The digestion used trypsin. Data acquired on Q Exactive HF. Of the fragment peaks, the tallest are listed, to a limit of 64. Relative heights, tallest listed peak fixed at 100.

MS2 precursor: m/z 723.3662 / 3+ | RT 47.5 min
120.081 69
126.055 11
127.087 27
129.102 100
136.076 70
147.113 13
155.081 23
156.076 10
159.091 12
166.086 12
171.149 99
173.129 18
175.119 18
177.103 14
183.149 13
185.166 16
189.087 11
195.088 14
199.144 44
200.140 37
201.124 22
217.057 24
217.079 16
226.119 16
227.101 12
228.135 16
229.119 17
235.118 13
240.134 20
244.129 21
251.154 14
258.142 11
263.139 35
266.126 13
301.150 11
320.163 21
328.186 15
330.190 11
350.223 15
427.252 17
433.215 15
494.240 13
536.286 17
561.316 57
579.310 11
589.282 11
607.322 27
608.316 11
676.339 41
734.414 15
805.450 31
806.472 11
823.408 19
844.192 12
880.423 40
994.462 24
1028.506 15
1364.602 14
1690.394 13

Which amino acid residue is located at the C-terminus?
It is lysine (K).

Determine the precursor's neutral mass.
With 1.00728 as the proton mass, (m/z − 1.00728) × 3 = 2167.077 Da.

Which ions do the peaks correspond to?
147.113 is y1; 561.316 is y5; 676.339 is y6; 823.408 is y7; 880.423 is y8; 994.462 is y9; 199.144 is b2; 427.252 is b4; 734.414 is b7; 805.450 is b8; 129.102 is y1-H2O; 579.310 is b12-NH3++; 171.149 is a2; 226.119 is int. GAP; 266.126 is int. HGA; 328.186 is int. VID; 120.081 is imm F

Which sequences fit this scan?
* VVIDLHGAPGSQNGFDNSGRK 99%

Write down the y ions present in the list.
y1, y5, y6, y7, y8 and y9.

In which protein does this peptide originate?
Probable glucan 1,3-beta-glucosidase A (exgA, Q4WK60, Aspergillus fumigatus), residues 151 to 171 (not unique: other genes encoding it, 4).

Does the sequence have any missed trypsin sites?
It contains 1, located after R20.

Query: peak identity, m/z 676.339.
Peak at m/z 676.339, assigned y6: the last 6 residues (DNSGRK), charge 1+.